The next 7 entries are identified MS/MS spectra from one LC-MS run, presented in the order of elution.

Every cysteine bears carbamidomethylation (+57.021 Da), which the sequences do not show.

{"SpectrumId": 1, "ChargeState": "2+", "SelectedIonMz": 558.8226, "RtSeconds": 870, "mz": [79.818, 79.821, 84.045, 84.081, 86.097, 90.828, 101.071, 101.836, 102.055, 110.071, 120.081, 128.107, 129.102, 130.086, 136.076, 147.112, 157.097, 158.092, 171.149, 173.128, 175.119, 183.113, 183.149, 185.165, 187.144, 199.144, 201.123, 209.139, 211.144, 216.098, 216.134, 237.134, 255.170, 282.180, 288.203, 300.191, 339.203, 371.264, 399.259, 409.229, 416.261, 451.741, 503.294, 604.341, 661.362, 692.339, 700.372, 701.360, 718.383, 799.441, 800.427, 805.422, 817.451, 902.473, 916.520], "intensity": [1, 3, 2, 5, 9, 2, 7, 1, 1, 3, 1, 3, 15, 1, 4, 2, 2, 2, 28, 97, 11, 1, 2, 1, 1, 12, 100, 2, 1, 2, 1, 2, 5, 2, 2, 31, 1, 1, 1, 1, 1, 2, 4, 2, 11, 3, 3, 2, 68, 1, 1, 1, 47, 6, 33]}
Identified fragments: 84.045 [imm Q-NH3]; 86.097 [imm L/I]; 101.071 [imm Q]; 129.102 [internal VG-CO]; 157.097 [internal VG]; 158.092 [y1-NH3]; 171.149 [internal VV-CO]; 173.128 [a2]; 175.119 [y1]; 183.113 [b2-H2O]; 199.144 [internal VV]; 201.123 [b2]; 216.098 [internal SQ]; 282.180 [b3-H2O]; 288.203 [y2]; 300.191 [b3]; 371.264 [a4]; 399.259 [b4]; 409.229 [y8^2+]; 416.261 [y3]; 503.294 [y4]; 604.341 [y5]; 661.362 [y6]; 700.372 [y7-H2O]; 701.360 [y7-NH3]; 718.383 [y7]; 799.441 [y8-H2O]; 800.427 [y8-NH3]; 817.451 [y8]; 916.520 [y9]
Ranked matches:
* TVVVGGTSQLR 99%
Precursor error: +0.7 ppm | Protein's organism: Methanothermobacter thermautotrophicus | Order not shown by the fragments: T1-V2

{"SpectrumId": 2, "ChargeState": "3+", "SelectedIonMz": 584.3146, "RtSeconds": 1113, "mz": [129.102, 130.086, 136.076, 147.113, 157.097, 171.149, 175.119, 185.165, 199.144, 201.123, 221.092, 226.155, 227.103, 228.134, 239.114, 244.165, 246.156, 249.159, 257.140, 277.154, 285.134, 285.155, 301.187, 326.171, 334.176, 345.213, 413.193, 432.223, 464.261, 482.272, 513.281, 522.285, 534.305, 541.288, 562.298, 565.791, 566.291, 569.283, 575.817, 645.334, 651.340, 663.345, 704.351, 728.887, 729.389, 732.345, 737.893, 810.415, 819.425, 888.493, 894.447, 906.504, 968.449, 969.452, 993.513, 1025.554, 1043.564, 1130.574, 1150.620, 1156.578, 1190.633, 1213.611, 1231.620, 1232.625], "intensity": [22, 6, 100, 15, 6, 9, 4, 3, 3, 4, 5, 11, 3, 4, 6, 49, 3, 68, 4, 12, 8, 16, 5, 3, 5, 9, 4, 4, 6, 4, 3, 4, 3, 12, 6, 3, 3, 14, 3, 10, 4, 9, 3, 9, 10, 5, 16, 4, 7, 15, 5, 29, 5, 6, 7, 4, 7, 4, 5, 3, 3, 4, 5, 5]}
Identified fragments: 129.102 [y1-H2O]; 130.086 [y1-NH3]; 136.076 [imm Y]; 147.113 [y1]; 157.097 [internal GV]; 171.149 [internal VV-CO]; 199.144 [internal VV]; 221.092 [internal YG]; 226.155 [y2-H2O]; 227.103 [internal PE]; 228.134 [internal VQ]; 239.114 [internal HT]; 244.165 [y2]; 249.159 [a2]; 257.140 [internal FH-CO]; 277.154 [b2]; 285.134 [internal FH]; 285.155 [internal GVQ]; 326.171 [internal PEV]; 334.176 [b3]; 345.213 [y3]; 413.193 [internal QFH]; 432.223 [internal GVQF]; 464.261 [y4-H2O]; 482.272 [y4]; 513.281 [y9-H2O^2+]; 522.285 [y9^2+]; 562.298 [internal PEVVH]; 651.340 [y11-NH3^2+]; 663.345 [internal PEVVHT]; 728.887 [y13-H2O^2+]; 729.389 [y13-H2O^2+ isotope]; 737.893 [y13^2+]; 810.415 [y14-H2O^2+]; 819.425 [y14^2+]; 888.493 [y8-H2O]; 906.504 [y8]; 1025.554 [y9-H2O]; 1043.564 [y9]; 1190.633 [y10]
Ranked matches:
* LYGVQFHPEVVHTPK 99%
Precursor error: +1.0 ppm | Protein's organism: Acetivibrio thermocellus | Order not shown by the fragments: V4-Q5, P8-V11

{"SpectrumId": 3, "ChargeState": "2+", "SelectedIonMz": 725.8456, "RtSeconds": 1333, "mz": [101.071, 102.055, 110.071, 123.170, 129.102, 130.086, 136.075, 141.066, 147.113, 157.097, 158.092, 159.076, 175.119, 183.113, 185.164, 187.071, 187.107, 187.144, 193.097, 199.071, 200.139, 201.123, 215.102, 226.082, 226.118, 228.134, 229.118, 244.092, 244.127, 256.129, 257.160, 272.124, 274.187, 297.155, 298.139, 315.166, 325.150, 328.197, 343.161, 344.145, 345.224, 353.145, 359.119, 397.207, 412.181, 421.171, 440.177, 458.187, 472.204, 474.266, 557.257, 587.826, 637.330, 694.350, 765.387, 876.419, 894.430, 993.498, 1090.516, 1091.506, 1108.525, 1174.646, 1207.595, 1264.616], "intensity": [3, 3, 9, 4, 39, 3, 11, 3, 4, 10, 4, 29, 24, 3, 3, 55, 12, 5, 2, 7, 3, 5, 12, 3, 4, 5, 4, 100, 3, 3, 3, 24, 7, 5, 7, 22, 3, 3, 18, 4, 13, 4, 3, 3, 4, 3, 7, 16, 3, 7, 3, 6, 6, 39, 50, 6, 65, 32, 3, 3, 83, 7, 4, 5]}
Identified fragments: 102.055 [imm E]; 129.102 [internal GV-CO]; 136.075 [imm Y]; 157.097 [internal GV]; 158.092 [y1-NH3]; 159.076 [a2]; 175.119 [y1]; 187.071 [b2]; 187.107 [internal VD-CO]; 201.123 [internal VE-CO]; 215.102 [internal VD]; 226.082 [b3-H2O]; 228.134 [internal AGV]; 229.118 [internal VE]; 244.092 [b3]; 257.160 [y2-NH3]; 272.124 [internal GVD]; 274.187 [y2]; 315.166 [a4]; 325.150 [b4-H2O]; 328.197 [y3-NH3]; 343.161 [b4]; 344.145 [internal DVE]; 345.224 [y3]; 421.171 [internal EAGY]; 440.177 [b5-H2O]; 458.187 [b5]; 474.266 [y4]; 557.257 [b6]; 637.330 [y5]; 694.350 [y6]; 765.387 [y7]; 876.419 [y8-H2O]; 894.430 [y8]; 993.498 [y9]; 1090.516 [y10-H2O]; 1091.506 [y10-NH3]; 1108.525 [y10]; 1207.595 [y11]; 1264.616 [y12]
Ranked matches:
* DAGVDVEAGYEAVR 99%
Precursor error: +2.1 ppm | Protein's organism: Acetivibrio thermocellus | Order not shown by the fragments: D1-A2

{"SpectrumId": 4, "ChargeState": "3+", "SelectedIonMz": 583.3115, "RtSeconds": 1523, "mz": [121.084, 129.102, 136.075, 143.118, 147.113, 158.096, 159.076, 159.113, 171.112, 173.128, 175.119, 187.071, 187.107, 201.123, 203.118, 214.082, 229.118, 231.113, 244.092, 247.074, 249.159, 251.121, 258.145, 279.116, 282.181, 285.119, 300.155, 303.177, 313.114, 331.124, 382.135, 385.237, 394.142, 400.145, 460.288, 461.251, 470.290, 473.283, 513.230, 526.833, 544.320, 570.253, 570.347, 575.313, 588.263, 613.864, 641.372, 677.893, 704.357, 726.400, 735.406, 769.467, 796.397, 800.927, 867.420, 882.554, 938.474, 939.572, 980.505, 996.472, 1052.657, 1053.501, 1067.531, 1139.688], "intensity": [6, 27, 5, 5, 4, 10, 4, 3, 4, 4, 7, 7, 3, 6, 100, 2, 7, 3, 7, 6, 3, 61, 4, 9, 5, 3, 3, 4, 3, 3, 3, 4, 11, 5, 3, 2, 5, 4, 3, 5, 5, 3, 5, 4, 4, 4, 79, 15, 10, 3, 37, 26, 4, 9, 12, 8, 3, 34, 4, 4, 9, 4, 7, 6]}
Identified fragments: 143.118 [internal LG-CO]; 159.076 [internal DA-CO]; 171.112 [internal LG]; 173.128 [internal SL-CO]; 175.119 [y1]; 187.071 [internal DA]; 201.123 [internal SL]; 244.092 [internal DAG]; 247.074 [internal MD]; 251.121 [a2]; 258.145 [internal SLG]; 279.116 [b2]; 303.177 [y3]; 331.124 [internal DAGS]; 385.237 [y8^2+]; 394.142 [b3]; 470.290 [y10^2+]; 473.283 [y5]; 526.833 [y11^2+]; 544.320 [y6]; 570.347 [y12^2+]; 613.864 [y13^2+]; 641.372 [y7]; 677.893 [y15^2+]; 726.400 [y16-H2O^2+]; 735.406 [y16^2+]; 769.467 [y8]; 800.927 [y17^2+]; 882.554 [y9]; 939.572 [y10]; 1052.657 [y11]; 1139.688 [y12]
Ranked matches:
* FMDAGSSLGLKPAGLGAR 99%
Precursor error: +2.3 ppm | Protein's organism: Coprothermobacter proteolyticus | Order not shown by the fragments: A4-G5, G14-L15, G16-A17
Probably mixed in: IDAATFSWQK/2 at m/z 583.80, with 147.113 [y1]; 229.118 [b2]; 300.155 [b3]; 461.251 [y3]; 796.397 [y6]; 938.474 [y8]; 1053.501 [y9]

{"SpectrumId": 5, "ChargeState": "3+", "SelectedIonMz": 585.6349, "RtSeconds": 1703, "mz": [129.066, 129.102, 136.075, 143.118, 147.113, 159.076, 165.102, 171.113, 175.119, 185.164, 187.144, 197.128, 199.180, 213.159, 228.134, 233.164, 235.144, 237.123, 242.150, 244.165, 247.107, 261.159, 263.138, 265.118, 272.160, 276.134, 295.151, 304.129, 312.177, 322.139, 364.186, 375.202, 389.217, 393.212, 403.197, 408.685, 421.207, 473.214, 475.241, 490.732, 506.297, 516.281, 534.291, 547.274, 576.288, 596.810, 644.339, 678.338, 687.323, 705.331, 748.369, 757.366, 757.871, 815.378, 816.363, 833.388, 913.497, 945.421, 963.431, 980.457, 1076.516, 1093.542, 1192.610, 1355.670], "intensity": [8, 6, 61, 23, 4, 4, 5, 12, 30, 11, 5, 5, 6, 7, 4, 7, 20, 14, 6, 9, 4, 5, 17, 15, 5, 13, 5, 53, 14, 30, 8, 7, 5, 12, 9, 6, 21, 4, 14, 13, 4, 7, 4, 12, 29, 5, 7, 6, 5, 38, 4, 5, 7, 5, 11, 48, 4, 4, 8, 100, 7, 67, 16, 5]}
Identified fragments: 129.066 [b2]; 136.075 [imm Y]; 143.118 [internal GI-CO]; 159.076 [internal GT]; 171.113 [internal GI]; 175.119 [y1]; 185.164 [internal VI-CO]; 213.159 [internal VI]; 228.134 [internal GIG]; 233.164 [internal IF-CO]; 235.144 [internal YV-CO]; 237.123 [internal TY-CO]; 242.150 [b3]; 247.107 [internal TY-H2O]; 261.159 [internal IF]; 263.138 [internal YV]; 265.118 [internal TY]; 272.160 [internal IGT]; 276.134 [internal FQ]; 295.151 [y2-NH3]; 304.129 [internal GTY-H2O]; 312.177 [y2]; 322.139 [internal GTY]; 364.186 [internal TYV]; 389.217 [internal IFQ]; 408.685 [y6-NH3^2+]; 421.207 [internal GTYV]; 475.241 [y3]; 490.732 [y7^2+]; 547.274 [y8^2+]; 576.288 [y4]; 596.810 [y9^2+]; 644.339 [b7-H2O]; 678.338 [y10^2+]; 687.323 [y5-H2O]; 705.331 [y5]; 748.369 [y12-H2O^2+]; 815.378 [y6-H2O]; 816.363 [y6-NH3]; 833.388 [y6]; 963.431 [y7-NH3]; 980.457 [y7]; 1076.516 [y8-NH3]; 1093.542 [y8]; 1192.610 [y9]; 1355.670 [y10]
Ranked matches:
* AGIGTYVIFQETYHR 99%
Precursor error: +2.3 ppm | Protein's organism: Acetivibrio thermocellus | Order not shown by the fragments: A1-G2, G4-T5

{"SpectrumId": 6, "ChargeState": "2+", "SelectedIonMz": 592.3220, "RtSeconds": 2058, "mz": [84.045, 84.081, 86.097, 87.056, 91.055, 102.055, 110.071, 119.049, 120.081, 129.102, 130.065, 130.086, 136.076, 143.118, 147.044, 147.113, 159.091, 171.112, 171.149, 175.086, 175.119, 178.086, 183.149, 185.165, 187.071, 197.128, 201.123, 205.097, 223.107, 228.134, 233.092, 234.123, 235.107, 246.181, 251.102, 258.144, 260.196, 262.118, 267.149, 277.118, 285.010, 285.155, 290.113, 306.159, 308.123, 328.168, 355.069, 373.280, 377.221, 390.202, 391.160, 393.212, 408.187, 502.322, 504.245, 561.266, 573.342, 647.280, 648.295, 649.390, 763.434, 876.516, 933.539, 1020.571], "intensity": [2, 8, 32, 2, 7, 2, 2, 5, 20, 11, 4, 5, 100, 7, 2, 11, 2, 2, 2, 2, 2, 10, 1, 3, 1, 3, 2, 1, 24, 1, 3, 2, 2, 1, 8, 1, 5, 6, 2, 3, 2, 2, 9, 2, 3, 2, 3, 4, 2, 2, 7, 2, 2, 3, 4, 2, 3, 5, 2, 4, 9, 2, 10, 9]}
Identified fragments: 84.045 [imm E-H2O]; 84.081 [imm K-NH3]; 86.097 [imm L/I]; 87.056 [imm N]; 102.055 [imm E]; 120.081 [imm F]; 129.102 [y1-H2O]; 130.086 [y1-NH3]; 136.076 [imm Y]; 143.118 [internal GI-CO]; 147.113 [y1]; 171.112 [internal GI]; 223.107 [a2]; 228.134 [internal IN]; 233.092 [b2-H2O]; 234.123 [internal NF-CO]; 251.102 [b2]; 258.144 [internal SGI]; 260.196 [y2]; 262.118 [internal NF]; 277.118 [internal FE]; 285.155 [internal GIN]; 290.113 [b3-H2O]; 308.123 [b3]; 373.280 [y3]; 390.202 [internal FEI]; 391.160 [internal NFE]; 502.322 [y4]; 504.245 [internal INFE]; 649.390 [y5]; 763.434 [y6]; 876.516 [y7]; 933.539 [y8]; 1020.571 [y9]
Ranked matches:
* YSGINFEILK 99%
Precursor error: +0.8 ppm | Protein's organism: Acetivibrio thermocellus | Order not shown by the fragments: none

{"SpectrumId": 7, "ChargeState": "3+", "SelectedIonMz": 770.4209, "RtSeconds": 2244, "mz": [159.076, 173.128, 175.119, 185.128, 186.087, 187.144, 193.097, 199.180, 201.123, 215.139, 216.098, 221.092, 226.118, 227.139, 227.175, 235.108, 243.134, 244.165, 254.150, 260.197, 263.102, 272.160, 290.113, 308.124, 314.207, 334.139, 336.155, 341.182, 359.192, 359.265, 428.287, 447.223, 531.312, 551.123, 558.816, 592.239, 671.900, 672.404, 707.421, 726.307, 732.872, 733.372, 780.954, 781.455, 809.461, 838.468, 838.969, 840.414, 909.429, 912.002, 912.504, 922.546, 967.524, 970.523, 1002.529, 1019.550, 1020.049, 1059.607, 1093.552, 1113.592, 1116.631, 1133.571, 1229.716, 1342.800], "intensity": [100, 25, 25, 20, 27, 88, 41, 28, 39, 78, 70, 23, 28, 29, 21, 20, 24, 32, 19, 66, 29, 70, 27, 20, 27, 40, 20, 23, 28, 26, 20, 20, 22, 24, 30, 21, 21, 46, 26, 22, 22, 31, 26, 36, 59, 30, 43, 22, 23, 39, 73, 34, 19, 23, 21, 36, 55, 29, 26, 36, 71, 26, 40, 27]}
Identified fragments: 159.076 [b2]; 173.128 [internal LS-CO]; 185.128 [internal AL]; 186.087 [internal NA]; 199.180 [internal LL-CO]; 201.123 [internal LS]; 216.098 [internal SQ]; 227.175 [internal LL]; 235.108 [internal FD-CO]; 244.165 [y4^2+]; 254.150 [b3-H2O]; 260.197 [y2]; 263.102 [internal FD]; 272.160 [b3]; 334.139 [internal DFA]; 341.182 [b4-H2O]; 359.192 [b4]; 359.265 [y3]; 447.223 [internal DFAL]; 558.816 [y10^2+]; 671.900 [y12^2+]; 672.404 [y6]; 707.421 [y13^2+]; 780.954 [y14^2+]; 781.455 [y14^2+ isotope]; 809.461 [y7]; 838.468 [y15^2+]; 838.969 [y15^2+ isotope]; 912.002 [y16^2+]; 912.504 [y16^2+ isotope]; 922.546 [y8]; 967.524 [y17-NH3^2+]; 1019.550 [y18^2+]; 1020.049 [y18^2+ isotope]; 1059.607 [y9]; 1116.631 [y10]; 1229.716 [y11]; 1342.800 [y12]
Ranked matches:
* SALSQFDFALLGHIHNAQVIK 99%
Precursor error: +3.5 ppm | Protein's organism: Coprothermobacter proteolyticus | Order not shown by the fragments: S1-A2, N16-A17, I20-K21

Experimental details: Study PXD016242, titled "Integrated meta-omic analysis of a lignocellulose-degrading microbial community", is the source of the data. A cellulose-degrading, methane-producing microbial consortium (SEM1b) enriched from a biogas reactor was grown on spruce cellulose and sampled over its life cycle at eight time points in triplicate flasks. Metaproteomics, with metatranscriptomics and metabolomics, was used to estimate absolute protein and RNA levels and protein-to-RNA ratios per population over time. Recorded for this sample: organism: SEM1b microbial consortium (Ruminiclostridium thermocellum, Coprothermobacter proteolyticus, Methanothermobacter thermautotrophicus and others); material: cells from culture; medium: spruce cellulose medium; time: 13 h. For digestion, trypsin was used. For these measurements the instrument was Q Exactive and fragmentation was done by HCD.